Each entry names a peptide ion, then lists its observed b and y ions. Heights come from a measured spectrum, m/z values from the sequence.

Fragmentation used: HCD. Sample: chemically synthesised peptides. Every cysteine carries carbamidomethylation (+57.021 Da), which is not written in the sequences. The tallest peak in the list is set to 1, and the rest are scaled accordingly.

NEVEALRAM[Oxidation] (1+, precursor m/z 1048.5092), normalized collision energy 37
166.053 ... 0.12 (y1) / 244.093 ... 1.00 (b2) / 343.161 ... 0.80 (b3) / 472.204 ... 0.62 (b4) /
543.241 ... 0.71 (b5) / 577.313 ... 0.11 (y5) / 656.325 ... 0.17 (b6) / 812.426 ... 0.76 (b7) /
883.463 ... 0.20 (b8)

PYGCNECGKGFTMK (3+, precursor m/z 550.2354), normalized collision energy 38
147.113 ... 1.00 (y1) / 261.123 ... 0.35 (b2) / 278.153 ... 0.51 (y2) / 318.145 ... 0.20 (b3) /
379.201 ... 0.36 (y3) / 464.723 ... 0.09 (y8²⁺) / 478.175 ... 0.18 (b4) / 526.269 ... 0.13 (y4) /
529.244 ... 0.05 (y9²⁺) / 562.218 ... 0.05 (b10²⁺) / 583.291 ... 0.75 (y5) / 586.265 ... 0.13 (y10²⁺) /
592.218 ... 0.13 (b5) / 666.281 ... 0.07 (y11²⁺) / 686.276 ... 0.05 (b12²⁺) / 694.791 ... 0.25 (y12²⁺) /
711.386 ... 0.11 (y6) / 721.261 ... 0.11 (b6) / 768.407 ... 0.38 (y7) / 776.323 ... 0.11 (y13²⁺) /
928.438 ... 0.36 (y8) / 1057.480 ... 0.18 (y9) / 1066.408 ... 0.02 (b9) / 1123.430 ... 0.02 (b10) /
1171.523 ... 0.20 (y10)

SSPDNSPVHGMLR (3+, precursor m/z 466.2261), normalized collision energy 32
175.071 ... 0.39 (b2) / 175.119 ... 0.25 (y1) / 288.203 ... 0.07 (y2) / 307.166 ... 0.64 (y5²⁺) /
356.700 ... 0.06 (y6²⁺) / 405.226 ... 0.52 (y7²⁺) / 419.243 ... 0.08 (y3) / 448.742 ... 0.32 (y8²⁺) /
476.265 ... 1.00 (y4) / 505.764 ... 0.35 (y9²⁺) / 563.277 ... 0.89 (y10²⁺) / 611.803 ... 0.62 (y11²⁺) /
613.324 ... 0.73 (y5) / 655.320 ... 0.01 (y12²⁺) / 712.392 ... 0.21 (y6) / 809.445 ... 0.81 (y7) /
896.477 ... 0.16 (y8) / 1010.520 ... 0.12 (y9) / 1125.547 ... 0.11 (y10)

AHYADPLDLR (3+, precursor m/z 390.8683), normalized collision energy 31
175.119 ... 0.22 (y1) / 209.103 ... 0.36 (b2) / 279.619 ... 0.02 (b5²⁺) / 288.203 ... 1.00 (y2) /
307.187 ... 0.10 (y5²⁺) / 328.145 ... 0.03 (b6²⁺) / 372.167 ... 0.23 (b3) / 403.230 ... 0.80 (y3) /
443.204 ... 0.13 (b4) / 516.314 ... 0.17 (y4) / 558.231 ... 0.49 (b5) / 613.367 ... 0.07 (y5) /
655.283 ... 0.11 (b6)

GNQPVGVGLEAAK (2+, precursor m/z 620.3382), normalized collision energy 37
147.113 ... 0.17 (y1) / 172.072 ... 0.66 (b2) / 218.150 ... 0.18 (y2) / 289.187 ... 0.30 (y3) /
300.130 ... 0.23 (b3) / 397.183 ... 0.02 (b4) / 418.230 ... 0.25 (y4) / 470.777 ... 0.06 (y10²⁺) /
531.314 ... 0.10 (y5) / 588.335 ... 0.76 (y6) / 687.404 ... 0.14 (y7) / 744.425 ... 0.91 (y8) /
843.493 ... 0.31 (y9) / 940.546 ... 1.00 (y10)

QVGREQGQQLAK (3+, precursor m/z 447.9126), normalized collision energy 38
147.113 ... 0.96 (y1) / 218.150 ... 1.00 (y2) / 228.134 ... 0.04 (b2) / 331.234 ... 0.30 (y3) /
378.193 ... 0.09 (b7²⁺) / 442.223 ... 0.30 (b8²⁺) / 459.293 ... 0.15 (y4) / 557.802 ... 0.26 (y10²⁺) /
570.299 ... 0.89 (b5) / 587.351 ... 0.04 (y5) / 598.313 ... 0.02 (b11²⁺) / 607.336 ... 0.04 (y11²⁺) /
644.373 ... 0.21 (y6) / 755.379 ... 0.21 (b7) / 883.438 ... 0.13 (b8)

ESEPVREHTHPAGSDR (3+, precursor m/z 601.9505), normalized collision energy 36
175.119 ... 0.16 (y1) / 217.082 ... 0.02 (b2) / 301.648 ... 0.17 (y6²⁺) / 370.178 ... 0.02 (y7²⁺) /
434.199 ... 0.08 (y4) / 505.237 ... 0.16 (y5) / 601.781 ... 0.02 (b10²⁺) / 602.289 ... 1.00 (y6) /
729.863 ... 0.11 (y13²⁺) / 739.348 ... 0.07 (y7) / 815.366 ... 0.02 (b15²⁺) / 827.389 ... 0.05 (b7) /
837.901 ... 0.05 (y15²⁺) / 964.448 ... 0.07 (b8) / 1065.496 ... 0.06 (b9) / 1202.555 ... 0.05 (b10)

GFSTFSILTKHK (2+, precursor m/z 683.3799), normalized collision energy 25
147.113 ... 0.31 (y1) / 205.097 ... 0.46 (b2) / 284.172 ... 0.62 (y2) / 292.129 ... 0.23 (b3) /
393.177 ... 0.08 (b4) / 412.267 ... 0.15 (y3) / 487.295 ... 0.15 (y8²⁺) / 513.314 ... 0.38 (y4) /
537.819 ... 0.38 (y9²⁺) / 540.245 ... 0.08 (b5) / 581.335 ... 1.00 (y10²⁺) / 610.327 ... 0.15 (b11²⁺) /
626.398 ... 0.54 (y5) / 654.869 ... 0.08 (y11²⁺) / 739.482 ... 0.31 (y6) / 826.515 ... 0.85 (y7) /
973.583 ... 0.46 (y8) / 1074.631 ... 0.23 (y9) / 1161.663 ... 0.23 (y10)

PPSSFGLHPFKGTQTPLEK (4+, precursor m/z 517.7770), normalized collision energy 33
147.113 ... 0.39 (y1) / 195.113 ... 0.05 (b2) / 243.650 ... 0.08 (y4²⁺) / 276.155 ... 0.18 (y2) /
282.145 ... 0.05 (b3) / 358.203 ... 0.05 (y6²⁺) / 369.177 ... 0.04 (b4) / 389.239 ... 0.05 (y3) /
399.213 ... 0.03 (b11³⁺) / 412.208 ... 0.24 (b8²⁺) / 415.899 ... 0.04 (y11³⁺) / 451.903 ... 0.04 (b13³⁺) /
461.586 ... 0.10 (y12³⁺) / 486.292 ... 0.61 (y4) / 501.285 ... 0.17 (y9²⁺) / 518.288 ... 1.00 (y14³⁺) /
528.272 ... 0.07 (b15³⁺) / 534.269 ... 0.06 (b10²⁺) / 560.623 ... 0.11 (b16³⁺) / 567.310 ... 0.03 (y15³⁺) /
573.267 ... 0.11 (b6) / 574.819 ... 0.12 (y10²⁺) / 587.340 ... 0.20 (y5) / 596.321 ... 0.08 (y16³⁺) /
598.317 ... 0.14 (b11²⁺) / 623.346 ... 0.97 (y11²⁺) / 625.332 ... 0.12 (y17³⁺) / 641.332 ... 0.04 (b18³⁺) /
657.683 ... 0.56 (y18³⁺) / 686.351 ... 0.67 (b7) / 691.875 ... 0.15 (y12²⁺) / 715.398 ... 0.08 (y6) /
741.380 ... 0.09 (b14²⁺) / 776.928 ... 0.14 (y14²⁺) / 791.904 ... 0.12 (b15²⁺) / 816.446 ... 0.03 (y7) /
823.410 ... 0.23 (b8) / 840.431 ... 0.03 (b16²⁺) / 850.462 ... 0.09 (y15²⁺) / 873.468 ... 0.31 (y8) /
893.978 ... 0.21 (y16²⁺) / 937.494 ... 0.33 (y17²⁺) / 1001.563 ... 0.17 (y9) / 1148.631 ... 0.04 (y10) /
1245.684 ... 0.14 (y11)

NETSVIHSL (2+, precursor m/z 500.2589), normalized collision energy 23
132.102 ... 0.03 (y1) / 219.134 ... 0.05 (y2) / 244.093 ... 0.58 (b2) / 345.140 ... 0.09 (b3) /
356.193 ... 0.17 (y3) / 378.716 ... 0.02 (y7²⁺) / 432.173 ... 0.01 (b4) / 443.237 ... 0.03 (y8²⁺) /
469.277 ... 0.21 (y4) / 531.241 ... 0.02 (b5) / 568.345 ... 0.10 (y5) / 655.377 ... 0.39 (y6) /
756.425 ... 1.00 (y7) / 885.468 ... 0.05 (y8)

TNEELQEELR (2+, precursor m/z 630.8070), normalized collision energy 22
175.119 ... 0.19 (y1) / 216.098 ... 0.84 (b2) / 288.203 ... 0.23 (y2) / 337.677 ... 0.01 (y5²⁺) /
345.140 ... 0.43 (b3) / 394.219 ... 0.02 (y6²⁺) / 417.246 ... 0.24 (y3) / 474.183 ... 0.39 (b4) /
523.262 ... 0.12 (y8²⁺) / 546.288 ... 0.64 (y4) / 580.283 ... 0.18 (y9²⁺) / 587.267 ... 0.27 (b5) /
674.347 ... 1.00 (y5) / 715.326 ... 0.12 (b6) / 787.431 ... 0.85 (y6) / 844.368 ... 0.05 (b7) /
916.473 ... 0.69 (y7) / 973.411 ... 0.05 (b8) / 1045.516 ... 0.93 (y8) / 1086.495 ... 0.05 (b9) /
1159.559 ... 0.02 (y9)

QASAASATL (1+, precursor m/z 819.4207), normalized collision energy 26
200.103 ... 0.25 (b2) / 233.150 ... 0.14 (y2) / 287.135 ... 0.20 (b3) / 304.187 ... 0.04 (y3) /
358.172 ... 0.51 (b4) / 391.219 ... 0.12 (y4) / 429.209 ... 1.00 (b5) / 462.256 ... 0.18 (y5) /
516.241 ... 0.56 (b6) / 533.293 ... 0.15 (y6) / 587.278 ... 0.89 (b7) / 620.325 ... 0.24 (y7) /
688.326 ... 0.64 (b8) / 691.362 ... 0.02 (y8)